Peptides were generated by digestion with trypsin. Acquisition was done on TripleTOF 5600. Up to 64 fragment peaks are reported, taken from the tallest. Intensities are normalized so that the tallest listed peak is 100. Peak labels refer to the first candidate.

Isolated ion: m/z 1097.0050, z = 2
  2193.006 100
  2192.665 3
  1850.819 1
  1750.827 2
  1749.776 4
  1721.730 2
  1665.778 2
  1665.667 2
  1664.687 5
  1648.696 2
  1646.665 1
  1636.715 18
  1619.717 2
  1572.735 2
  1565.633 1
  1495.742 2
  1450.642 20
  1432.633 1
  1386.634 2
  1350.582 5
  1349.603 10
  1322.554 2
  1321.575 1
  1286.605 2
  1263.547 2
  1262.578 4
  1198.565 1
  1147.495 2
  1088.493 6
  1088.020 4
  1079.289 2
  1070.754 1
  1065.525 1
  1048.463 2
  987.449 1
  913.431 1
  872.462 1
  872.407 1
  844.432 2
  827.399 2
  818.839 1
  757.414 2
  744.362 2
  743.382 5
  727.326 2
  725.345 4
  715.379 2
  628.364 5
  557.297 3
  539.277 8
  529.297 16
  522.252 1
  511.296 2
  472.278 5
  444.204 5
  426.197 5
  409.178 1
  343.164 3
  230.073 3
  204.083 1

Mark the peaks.
y4 472.278; y5 529.297; y6 628.364; y7 757.414; y11 1262.578; y12 1349.603; y13 1450.642; y14 1636.715; y15 1749.776; y16 1850.819; b2 230.073; b3 343.164; b4 444.204; b5 557.297; b6 743.382; b7 844.432; b11 1321.575; b13 1565.633; b14 1664.687; b15 1721.730; y5-18 511.296; y11-64 1198.565; y13-64 1386.634; y13-18 1432.633; y14-17 1619.717; b4-18 426.197; b5-18 539.277; b7-17 827.399; b8-18 913.431; a6 715.379; parent-18^2 1088.020; parent-17^2 1088.493; parent 2193.006

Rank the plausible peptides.
1. DNLTLWTSDM(ox)QDEVGPEVK: very high

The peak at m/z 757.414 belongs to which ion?
The m/z 757.414 peak is y7, meaning the last 7 residues (EVGPEVK), charge 1+.

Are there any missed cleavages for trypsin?
Missed sites: 0.